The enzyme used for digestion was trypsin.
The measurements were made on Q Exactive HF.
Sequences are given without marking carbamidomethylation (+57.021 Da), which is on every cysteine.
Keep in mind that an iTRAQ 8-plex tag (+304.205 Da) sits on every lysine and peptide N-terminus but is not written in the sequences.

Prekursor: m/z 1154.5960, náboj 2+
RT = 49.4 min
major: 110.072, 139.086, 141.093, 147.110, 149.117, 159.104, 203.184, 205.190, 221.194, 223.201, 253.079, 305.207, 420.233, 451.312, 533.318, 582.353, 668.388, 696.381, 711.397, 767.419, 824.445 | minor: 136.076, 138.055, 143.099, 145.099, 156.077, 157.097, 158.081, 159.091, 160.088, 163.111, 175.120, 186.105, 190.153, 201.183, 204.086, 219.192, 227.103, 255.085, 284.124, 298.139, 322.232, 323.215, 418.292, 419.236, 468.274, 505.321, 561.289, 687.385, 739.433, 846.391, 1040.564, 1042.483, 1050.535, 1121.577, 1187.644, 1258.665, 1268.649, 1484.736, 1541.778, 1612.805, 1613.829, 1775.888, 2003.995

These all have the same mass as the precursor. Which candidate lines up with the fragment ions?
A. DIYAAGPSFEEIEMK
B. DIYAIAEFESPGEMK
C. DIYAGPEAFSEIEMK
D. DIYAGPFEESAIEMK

The answer is C.

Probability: 0.99
Peak labels: 451.312 y1; 582.353 y2; 711.397 y3; 1040.564 y6; 1187.644 y7; 1258.665 y8; 1541.778 y11; 1612.805 y12; 1775.888 y13; 420.233 b1; 533.318 b2; 696.381 b3; 767.419 b4; 824.445 b5; 1050.535 b7; 1121.577 b8; 1268.649 b9; 1484.736 b11; 505.321 a2; 668.388 a3; 227.103 int PE; 284.124 int GPE; 298.139 int PEA; 136.076 Imm-Y